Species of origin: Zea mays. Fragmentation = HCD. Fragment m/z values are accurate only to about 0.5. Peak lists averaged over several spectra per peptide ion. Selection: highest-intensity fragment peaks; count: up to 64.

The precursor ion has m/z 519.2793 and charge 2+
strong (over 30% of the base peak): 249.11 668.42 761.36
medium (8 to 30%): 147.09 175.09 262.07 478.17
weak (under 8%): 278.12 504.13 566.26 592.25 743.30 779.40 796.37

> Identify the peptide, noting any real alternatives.
YIAVIESDK
Conf.: 99%

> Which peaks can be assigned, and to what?
147.09 y1+, 249.11 a2+, 262.07 y2+, 478.17 y4+, 743.30 y7-H2O+, 761.36 y7+

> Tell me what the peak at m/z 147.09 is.
m/z 147.09 corresponds to y1+, i.e. the last residue (K), charge 1+.

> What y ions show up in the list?
y1, y2, y4 and y7.